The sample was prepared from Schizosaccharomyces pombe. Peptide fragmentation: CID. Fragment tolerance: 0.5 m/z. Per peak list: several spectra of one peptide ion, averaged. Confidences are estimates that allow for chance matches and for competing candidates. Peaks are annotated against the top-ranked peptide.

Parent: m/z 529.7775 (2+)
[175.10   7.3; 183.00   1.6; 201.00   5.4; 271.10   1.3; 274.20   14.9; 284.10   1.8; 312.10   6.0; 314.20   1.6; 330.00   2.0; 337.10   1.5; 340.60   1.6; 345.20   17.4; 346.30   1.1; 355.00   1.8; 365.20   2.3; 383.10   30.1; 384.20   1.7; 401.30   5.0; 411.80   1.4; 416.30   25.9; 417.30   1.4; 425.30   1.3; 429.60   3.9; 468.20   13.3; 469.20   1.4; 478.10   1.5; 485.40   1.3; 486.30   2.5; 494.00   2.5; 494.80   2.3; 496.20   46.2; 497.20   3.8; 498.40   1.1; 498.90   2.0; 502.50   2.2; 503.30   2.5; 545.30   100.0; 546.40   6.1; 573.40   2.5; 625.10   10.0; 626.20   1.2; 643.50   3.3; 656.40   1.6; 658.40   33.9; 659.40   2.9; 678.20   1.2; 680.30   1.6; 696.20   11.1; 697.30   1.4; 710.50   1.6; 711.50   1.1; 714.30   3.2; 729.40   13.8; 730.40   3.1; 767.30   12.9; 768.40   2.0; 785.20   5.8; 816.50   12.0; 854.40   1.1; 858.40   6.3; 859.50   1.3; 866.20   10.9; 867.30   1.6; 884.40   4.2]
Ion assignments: 175.10 [y1 +R] | 274.20 [y2 +V] | 345.20 [y3 +A] | 416.30 [y4 +A] | 545.30 [y5 +E] | 658.40 [y6 +I] | 729.40 [y7 +A] | 365.20 [y7++] | 858.40 [y8 +E] | 201.00 [b2 +EA] | 714.30 [b7] | 785.20 [b8 +A] | 884.40 [b9 +V] | 312.10 [b3-H2O] | 383.10 [b4-H2O] | 496.20 [b5-H2O] | 696.20 [b7-H2O] | 767.30 [b8-H2O] | 486.30 [a5] | 384.20 [b4-H2O 13C] | 417.30 [y4 13C] | 497.20 [b5-H2O 13C] | 546.40 [y5 13C] | 659.40 [y6 13C] | 697.30 [b7-H2O 13C] | 730.40 [y7 13C] | 768.40 [b8-H2O 13C] | 859.50 [y8 13C]
Putative IDs:
* EAEAIEAAVR - 0.99
Chemical formula: C44H75N13O17
Calculated monoisotopic mass: 1057.5404 Da
Explained intensity: 78%
Organism: Schizosaccharomyces pombe
Order taken from the database: E1-A2